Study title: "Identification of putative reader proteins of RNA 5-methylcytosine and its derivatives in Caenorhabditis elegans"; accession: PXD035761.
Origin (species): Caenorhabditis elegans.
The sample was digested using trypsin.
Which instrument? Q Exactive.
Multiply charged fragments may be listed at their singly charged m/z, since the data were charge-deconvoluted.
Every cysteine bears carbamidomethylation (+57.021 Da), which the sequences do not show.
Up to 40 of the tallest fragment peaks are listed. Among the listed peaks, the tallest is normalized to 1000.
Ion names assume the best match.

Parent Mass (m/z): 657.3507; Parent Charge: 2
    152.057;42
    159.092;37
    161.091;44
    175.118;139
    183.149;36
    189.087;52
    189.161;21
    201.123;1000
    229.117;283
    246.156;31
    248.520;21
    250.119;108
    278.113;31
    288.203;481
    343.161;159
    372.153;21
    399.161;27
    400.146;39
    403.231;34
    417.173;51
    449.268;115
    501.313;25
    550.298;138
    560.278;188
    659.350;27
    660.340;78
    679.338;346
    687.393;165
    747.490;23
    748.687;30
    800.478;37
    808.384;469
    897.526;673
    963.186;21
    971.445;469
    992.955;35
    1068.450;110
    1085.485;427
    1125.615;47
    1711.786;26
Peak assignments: 159.092 imm(W) | 161.091 a2 | 175.118 y1 | 189.087 b2 | 399.161 b5-H2O | 400.146 b5-NH3 | 417.173 b5 | 449.268 y7++ | 501.313 y4 | 687.393 y5 | 800.478 y6 | 897.526 y7 | 1125.615 y10
Interpretation: TSGGNPIWNLVR 99%
Modified residues: none
Molecular formula: C58H92N18O17
Theoretical neutral mass: 1312.6888 Da
Mass error: -1.5 ppm
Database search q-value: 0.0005
Source protein: Mediator of RNA polymerase II transcription subunit 14 (rgr-1, Q03570)
Location: 1349-1360
Taxon: Caenorhabditis elegans